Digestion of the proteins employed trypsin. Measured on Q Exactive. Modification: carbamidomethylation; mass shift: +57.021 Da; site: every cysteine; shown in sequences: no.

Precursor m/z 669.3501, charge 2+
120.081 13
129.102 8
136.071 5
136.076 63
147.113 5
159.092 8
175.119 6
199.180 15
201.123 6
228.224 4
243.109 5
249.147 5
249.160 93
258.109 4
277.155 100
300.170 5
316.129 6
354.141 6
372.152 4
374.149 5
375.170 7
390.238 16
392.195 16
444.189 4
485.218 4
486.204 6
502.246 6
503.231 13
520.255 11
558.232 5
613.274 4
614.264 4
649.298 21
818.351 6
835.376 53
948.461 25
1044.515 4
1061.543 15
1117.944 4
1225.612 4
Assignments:
- y1-H2O, 129.102
- Imm-Y, 136.076
- y1, 147.113
- Imm-W, 159.092
- internal-QN, 243.109
- a2, 249.160
- internal-EQ, 258.109
- b2, 277.155
- internal-IW, 300.170
- internal-WE, 316.129
- internal-EQN-H2O, 354.141
- internal-EQN, 372.152
- internal-QNM, 374.149
- y3-NH3, 375.170
- b3, 390.238
- y3, 392.195
- internal-WEQ, 444.189
- y4-H2O, 502.246
- y4-NH3, 503.231
- y4, 520.255
- internal-WEQN, 558.232
- y5, 649.298
- y6-NH3, 818.351
- y6, 835.376
- y7, 948.461
- y8-NH3, 1044.515
- y8, 1061.543
Rank 1: IYIIWEQNMK, probability 99%
Modifications: none | Molecular formula: C63H96N14O16S | Theoretical neutral mass: 1336.6849 Da | Share of listed intensity explained: 87% | Precursor neutral mass: 1336.686 Da | Residues the ladder does not order: I1-Y2, N8-M9